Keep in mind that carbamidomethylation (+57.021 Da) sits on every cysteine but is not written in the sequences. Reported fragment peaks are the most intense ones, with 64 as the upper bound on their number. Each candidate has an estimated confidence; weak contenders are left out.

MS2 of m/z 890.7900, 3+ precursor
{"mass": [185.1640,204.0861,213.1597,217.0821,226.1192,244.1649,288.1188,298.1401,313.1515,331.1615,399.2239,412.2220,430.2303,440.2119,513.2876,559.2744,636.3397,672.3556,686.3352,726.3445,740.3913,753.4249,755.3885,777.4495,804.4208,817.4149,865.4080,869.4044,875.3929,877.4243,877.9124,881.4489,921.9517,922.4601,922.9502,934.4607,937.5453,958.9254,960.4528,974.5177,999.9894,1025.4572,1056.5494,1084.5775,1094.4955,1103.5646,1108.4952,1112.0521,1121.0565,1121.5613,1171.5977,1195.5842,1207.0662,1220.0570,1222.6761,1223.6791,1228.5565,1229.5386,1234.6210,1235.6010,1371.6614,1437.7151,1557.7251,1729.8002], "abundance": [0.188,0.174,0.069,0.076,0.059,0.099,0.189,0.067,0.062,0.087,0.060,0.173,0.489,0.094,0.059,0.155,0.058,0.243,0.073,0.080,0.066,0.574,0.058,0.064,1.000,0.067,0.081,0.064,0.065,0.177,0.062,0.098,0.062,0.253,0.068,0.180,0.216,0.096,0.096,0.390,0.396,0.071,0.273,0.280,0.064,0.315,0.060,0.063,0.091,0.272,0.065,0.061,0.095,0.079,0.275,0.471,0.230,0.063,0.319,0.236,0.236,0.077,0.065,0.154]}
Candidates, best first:
* SDKVELGVIGDSVHMEGLPGSSTSIR, 0.90
Modifications: none
Calculated mass: 2669.3330 Da
Backbone bonds with an ion: 12 of 25
Organism: Homo sapiens
Observed mass: 2669.348 Da
Stretches of unproven order: S1-K3, G7-V8, G10-V13, P19-R26
Labelled peaks: 804.42 [y8+], 974.52 [y10+], 1103.56 [y11+], 1234.62 [y12+], 1371.66 [y13+], 686.34 [y13++], 1729.80 [y17+], 865.41 [y17++], 921.95 [y18++], 999.99 [y20++], 1056.55 [y21++], 1121.06 [y22++], 331.16 [b3+], 430.23 [b4+], 559.27 [b5+], 672.36 [b6+], 877.42 [b17++], 1112.05 [y22-H2O++], 313.15 [b3-H2O+], 412.22 [b4-H2O+], 185.16 [VI-CO internal], 213.16 [VI internal], 399.22 [VELG internal]

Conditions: Organism(s): Homo sapiens. Conditions of this sample: material: saphenous vein tissue; clinical group: varicose vein; extract: 4 M guanidine hydrochloride extract. Which fragmentation method? HCD.